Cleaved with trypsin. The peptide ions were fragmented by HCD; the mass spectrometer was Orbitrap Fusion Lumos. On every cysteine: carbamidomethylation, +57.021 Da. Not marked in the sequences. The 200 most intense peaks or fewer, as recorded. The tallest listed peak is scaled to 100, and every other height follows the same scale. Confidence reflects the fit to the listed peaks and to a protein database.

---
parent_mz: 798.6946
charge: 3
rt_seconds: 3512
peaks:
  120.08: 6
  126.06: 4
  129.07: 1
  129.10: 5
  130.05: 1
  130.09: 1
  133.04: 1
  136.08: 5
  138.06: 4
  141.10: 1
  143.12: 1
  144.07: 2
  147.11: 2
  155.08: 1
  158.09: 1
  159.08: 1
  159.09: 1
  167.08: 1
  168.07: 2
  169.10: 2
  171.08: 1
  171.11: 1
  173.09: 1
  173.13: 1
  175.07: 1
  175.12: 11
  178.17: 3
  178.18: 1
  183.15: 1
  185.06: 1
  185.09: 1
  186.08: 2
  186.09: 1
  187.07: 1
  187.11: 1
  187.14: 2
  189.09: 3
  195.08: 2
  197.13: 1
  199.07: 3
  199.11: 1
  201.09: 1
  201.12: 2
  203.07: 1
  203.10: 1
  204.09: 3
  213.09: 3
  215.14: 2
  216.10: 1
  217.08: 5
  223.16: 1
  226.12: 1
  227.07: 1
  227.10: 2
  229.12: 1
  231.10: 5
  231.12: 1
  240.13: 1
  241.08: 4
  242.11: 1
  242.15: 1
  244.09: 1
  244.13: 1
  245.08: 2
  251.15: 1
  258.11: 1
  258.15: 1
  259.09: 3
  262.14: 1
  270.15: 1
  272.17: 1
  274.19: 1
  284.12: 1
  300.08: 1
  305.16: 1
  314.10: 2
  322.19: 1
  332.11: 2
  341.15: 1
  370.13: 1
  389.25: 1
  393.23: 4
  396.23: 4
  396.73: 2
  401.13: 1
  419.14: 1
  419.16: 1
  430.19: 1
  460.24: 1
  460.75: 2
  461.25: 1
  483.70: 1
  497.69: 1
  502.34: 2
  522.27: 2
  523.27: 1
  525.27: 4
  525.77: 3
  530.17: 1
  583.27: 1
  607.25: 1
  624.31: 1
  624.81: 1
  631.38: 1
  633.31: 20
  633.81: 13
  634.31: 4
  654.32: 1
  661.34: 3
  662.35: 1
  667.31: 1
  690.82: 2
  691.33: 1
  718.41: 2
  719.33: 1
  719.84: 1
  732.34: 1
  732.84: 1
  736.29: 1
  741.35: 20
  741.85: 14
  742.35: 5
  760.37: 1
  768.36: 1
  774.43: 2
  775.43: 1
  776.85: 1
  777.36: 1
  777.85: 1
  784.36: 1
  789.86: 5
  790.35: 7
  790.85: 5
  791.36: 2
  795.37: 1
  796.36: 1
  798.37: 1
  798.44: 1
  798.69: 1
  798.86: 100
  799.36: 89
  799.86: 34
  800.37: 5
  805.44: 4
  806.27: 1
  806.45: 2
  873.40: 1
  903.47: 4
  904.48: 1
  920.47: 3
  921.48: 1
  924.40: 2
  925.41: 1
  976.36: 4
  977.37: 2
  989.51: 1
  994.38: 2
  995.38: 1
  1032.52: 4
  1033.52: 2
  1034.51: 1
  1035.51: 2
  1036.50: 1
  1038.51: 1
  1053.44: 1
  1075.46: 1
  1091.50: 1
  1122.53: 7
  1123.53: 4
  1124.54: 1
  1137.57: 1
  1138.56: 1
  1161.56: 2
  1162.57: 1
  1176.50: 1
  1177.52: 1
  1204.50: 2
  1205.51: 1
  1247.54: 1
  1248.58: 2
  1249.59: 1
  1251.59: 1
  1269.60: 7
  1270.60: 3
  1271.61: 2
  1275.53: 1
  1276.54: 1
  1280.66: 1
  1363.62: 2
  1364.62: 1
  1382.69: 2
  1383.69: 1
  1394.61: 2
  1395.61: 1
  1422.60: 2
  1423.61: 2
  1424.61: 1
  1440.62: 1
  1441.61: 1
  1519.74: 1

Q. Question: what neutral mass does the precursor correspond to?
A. The m/z less the proton mass (1.00728), all multiplied by 3, is 2393.062 Da.

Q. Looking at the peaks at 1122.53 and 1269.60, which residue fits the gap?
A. The interval measures 147.07 and matches phenylalanine (F), residue mass 147.07.

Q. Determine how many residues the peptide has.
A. A total of 20 residues.

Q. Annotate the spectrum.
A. imm. F = 120.08 | y1-NH3 = 158.09 | y1 = 175.12 | a2 = 231.10 | b2-H2O = 241.08 | b2 = 259.09 | b3-H2O = 370.13 | y3 = 389.25 | internal DSSE = 419.14 | b8-H2O 2+ = 497.69 | y4 = 502.34 | y5 = 631.38 | y6 = 718.41 | y13 2+ = 760.37 | parent 3+ = 798.69 | y7 = 805.44 | y7 13C = 806.45 | y8 = 920.47 | y8 13C = 921.48 | b8-H2O = 994.38 | b8-H2O 13C = 995.38 | y9 = 1035.51 | y10 = 1122.53 | y10 13C = 1123.53 | y10 13C2 = 1124.54 | y11-H2O = 1251.59 | y11 = 1269.60 | y11 13C = 1270.60 | y11 13C2 = 1271.61 | y12 = 1382.69 | y12 13C = 1383.69 | y13 = 1519.74

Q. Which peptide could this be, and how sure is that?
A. EEEDDEKHIFSDDSSELTIR
Probability: 99%
Next best: none close

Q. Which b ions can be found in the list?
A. b2.

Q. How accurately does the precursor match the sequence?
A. By calculation the m/z is 798.6908, which means an error of +4.7 ppm.

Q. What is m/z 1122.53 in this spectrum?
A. The m/z 1122.53 peak is y10, meaning the last 10 residues (SDDSSELTIR), charge 1+.

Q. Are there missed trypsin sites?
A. 1 missed, following K7.